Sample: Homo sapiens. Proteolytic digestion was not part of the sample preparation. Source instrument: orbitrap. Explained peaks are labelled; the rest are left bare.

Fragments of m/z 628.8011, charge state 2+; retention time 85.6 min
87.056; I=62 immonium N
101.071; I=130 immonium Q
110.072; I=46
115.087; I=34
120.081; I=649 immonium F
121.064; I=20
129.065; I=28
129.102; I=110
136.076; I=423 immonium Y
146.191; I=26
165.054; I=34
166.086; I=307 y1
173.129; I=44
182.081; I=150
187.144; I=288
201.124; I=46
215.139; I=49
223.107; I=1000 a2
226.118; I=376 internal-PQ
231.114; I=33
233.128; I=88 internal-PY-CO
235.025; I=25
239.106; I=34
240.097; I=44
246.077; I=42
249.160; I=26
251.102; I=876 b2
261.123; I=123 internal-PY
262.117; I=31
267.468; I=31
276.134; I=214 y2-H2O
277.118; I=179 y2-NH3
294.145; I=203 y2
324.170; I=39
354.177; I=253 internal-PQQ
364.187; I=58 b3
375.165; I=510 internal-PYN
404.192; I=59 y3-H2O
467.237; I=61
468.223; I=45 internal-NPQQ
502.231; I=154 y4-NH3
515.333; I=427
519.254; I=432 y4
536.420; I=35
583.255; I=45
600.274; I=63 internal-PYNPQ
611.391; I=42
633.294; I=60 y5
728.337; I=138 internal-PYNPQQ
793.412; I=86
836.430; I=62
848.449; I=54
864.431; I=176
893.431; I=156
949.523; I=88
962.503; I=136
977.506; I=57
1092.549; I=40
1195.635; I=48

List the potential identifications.
SYIPYNPQQF, 0.99

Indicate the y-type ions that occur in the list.
y1, y2, y4 and y5.

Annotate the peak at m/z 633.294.
You are looking at y5 at m/z 633.294, which corresponds to the last 5 residues (NPQQF), charge 1+.

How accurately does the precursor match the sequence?
Calculated m/z: 628.8009; error: +0.2 ppm.

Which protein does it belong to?
Ataxin-2-like protein (ATXN2L, Q8WWM7), residues 786 to 795.